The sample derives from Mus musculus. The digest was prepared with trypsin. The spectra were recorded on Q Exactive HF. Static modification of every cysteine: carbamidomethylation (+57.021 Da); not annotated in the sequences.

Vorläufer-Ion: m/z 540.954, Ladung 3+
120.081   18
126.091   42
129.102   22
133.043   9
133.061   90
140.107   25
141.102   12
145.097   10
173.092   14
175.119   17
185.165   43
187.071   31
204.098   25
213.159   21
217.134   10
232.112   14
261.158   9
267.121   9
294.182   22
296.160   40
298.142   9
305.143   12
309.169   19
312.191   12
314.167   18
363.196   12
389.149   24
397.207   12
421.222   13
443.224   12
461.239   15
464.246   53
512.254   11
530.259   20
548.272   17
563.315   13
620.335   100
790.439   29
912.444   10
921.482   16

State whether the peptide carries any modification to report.
Yes, acetylation on K8.

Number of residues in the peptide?
14 residues in total.

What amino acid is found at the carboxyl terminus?
Arginine, R.

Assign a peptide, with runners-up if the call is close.
LVVECVMK[+42.0106]GVTSTR
P(correct): 99%

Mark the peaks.
126.091 (Imm-K(ac)-NH3), 133.043 (Imm-C(cam)), 175.119 (y1), 185.165 (a2), 213.159 (b2), 363.196 (y3), 389.149 (internal VEC), 461.239 (y8++), 464.246 (y4), 563.315 (y5), 620.335 (y6), 790.439 (y7), 921.482 (y8)